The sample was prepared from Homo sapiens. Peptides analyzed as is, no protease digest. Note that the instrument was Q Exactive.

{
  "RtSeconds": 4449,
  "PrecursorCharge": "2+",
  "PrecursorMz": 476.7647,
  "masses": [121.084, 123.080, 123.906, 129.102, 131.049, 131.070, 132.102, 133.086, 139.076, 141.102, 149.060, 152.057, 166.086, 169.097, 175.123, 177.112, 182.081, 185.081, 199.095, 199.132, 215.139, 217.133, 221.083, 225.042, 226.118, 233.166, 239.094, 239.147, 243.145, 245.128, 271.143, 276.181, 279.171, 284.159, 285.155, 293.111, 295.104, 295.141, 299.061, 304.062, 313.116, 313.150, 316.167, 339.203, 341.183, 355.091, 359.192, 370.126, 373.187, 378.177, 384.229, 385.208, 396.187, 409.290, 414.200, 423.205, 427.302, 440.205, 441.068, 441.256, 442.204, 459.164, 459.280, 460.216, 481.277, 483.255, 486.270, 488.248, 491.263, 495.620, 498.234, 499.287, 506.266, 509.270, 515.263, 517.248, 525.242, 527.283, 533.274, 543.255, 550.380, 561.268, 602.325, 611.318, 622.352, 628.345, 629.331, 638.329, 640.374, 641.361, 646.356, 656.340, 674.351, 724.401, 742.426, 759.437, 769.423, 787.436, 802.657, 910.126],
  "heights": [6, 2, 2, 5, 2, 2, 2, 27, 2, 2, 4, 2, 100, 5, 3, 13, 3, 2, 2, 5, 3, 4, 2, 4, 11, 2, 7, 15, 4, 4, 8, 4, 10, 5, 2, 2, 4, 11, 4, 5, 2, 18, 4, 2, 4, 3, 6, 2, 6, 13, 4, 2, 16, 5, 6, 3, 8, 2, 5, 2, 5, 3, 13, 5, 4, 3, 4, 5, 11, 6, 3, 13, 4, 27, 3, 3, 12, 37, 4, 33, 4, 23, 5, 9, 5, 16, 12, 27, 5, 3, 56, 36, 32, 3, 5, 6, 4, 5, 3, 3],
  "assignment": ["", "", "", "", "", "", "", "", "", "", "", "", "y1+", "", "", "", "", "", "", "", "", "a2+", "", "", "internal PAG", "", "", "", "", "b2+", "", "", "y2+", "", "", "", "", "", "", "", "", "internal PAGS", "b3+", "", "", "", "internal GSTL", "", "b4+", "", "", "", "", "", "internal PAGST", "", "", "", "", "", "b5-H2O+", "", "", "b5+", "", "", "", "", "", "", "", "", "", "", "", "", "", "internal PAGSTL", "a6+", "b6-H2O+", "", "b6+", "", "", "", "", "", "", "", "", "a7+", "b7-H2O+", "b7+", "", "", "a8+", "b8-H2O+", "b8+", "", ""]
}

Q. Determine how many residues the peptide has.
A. Residues: 9.

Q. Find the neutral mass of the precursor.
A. The expression (m/z − 1.00728) × 2 evaluates to 951.515 Da.

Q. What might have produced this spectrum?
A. FPAGSTLIF, 0.99

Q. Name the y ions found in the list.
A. y1 and y2.

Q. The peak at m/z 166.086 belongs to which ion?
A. m/z 166.086 corresponds to y1+, i.e. the last residue (F), charge 1+.

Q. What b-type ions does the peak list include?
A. b2, b3, b4, b5, b6, b7 and b8.